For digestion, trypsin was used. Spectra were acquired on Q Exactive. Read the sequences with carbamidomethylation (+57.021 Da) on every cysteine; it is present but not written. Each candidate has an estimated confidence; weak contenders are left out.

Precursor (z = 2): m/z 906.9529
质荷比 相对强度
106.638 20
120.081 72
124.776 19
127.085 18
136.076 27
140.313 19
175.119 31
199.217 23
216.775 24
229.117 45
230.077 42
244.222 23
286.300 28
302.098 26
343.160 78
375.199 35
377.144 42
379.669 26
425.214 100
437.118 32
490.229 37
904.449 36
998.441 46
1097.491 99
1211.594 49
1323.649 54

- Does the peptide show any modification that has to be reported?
  Nope.

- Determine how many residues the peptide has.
  Length: 15 residues.

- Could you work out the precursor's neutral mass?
  In daltons, 1811.891, from (m/z − 1.00728) × 2.

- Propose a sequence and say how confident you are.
  IDNFLIVELSEDYSR
Chance of being right: 99%

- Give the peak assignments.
  120.08 [imm F], 136.08 [imm Y], 175.12 [y1], 229.12 [b2], 230.08 [DN internal], 343.16 [b3], 377.14 [DNF internal], 425.21 [y3], 490.23 [b4], 998.44 [y8]

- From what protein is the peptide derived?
  DHHA1 domain-containing protein (HMPREF9195_00914, A0AA87NMB9, Treponema medium), residues 216 to 230.